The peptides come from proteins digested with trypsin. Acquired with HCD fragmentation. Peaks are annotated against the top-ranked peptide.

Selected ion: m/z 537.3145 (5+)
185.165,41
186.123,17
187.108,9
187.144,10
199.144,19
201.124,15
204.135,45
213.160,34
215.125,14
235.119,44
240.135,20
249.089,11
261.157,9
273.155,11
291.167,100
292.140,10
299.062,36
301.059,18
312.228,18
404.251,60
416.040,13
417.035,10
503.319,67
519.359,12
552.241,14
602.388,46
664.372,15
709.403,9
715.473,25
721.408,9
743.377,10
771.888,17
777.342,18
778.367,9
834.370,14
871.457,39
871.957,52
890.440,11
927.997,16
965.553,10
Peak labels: y2 +GK at 204.135, y3 +S at 291.167, y4 +L at 404.251, y5 +V at 503.319, y6 +V at 602.388, y7 +L at 715.473, b8 at 965.553, b11²⁺ +PQH at 664.372, b15²⁺ at 871.457, b16²⁺ +L at 927.997, y2-H2O at 186.123, y2-NH3 at 187.108, y3-H2O at 273.155, b2-NH3 at 240.135, internal LV-CO at 185.165, internal VV at 199.144, internal LS at 201.124, internal LV at 213.160, internal PH at 235.119, internal LVV at 312.228, internal PHTIFL at 709.403, b15²⁺ iso1 at 871.957
Match: AK[Carbamidomethyl]PHTIFLPQHIDADLILVVLSGK [25%]; AKPH[Carbamidomethyl]TIFLPQHIDADLILVVLSGK [10%]; something unlisted [65%]
Measured neutral mass: 2681.536 Da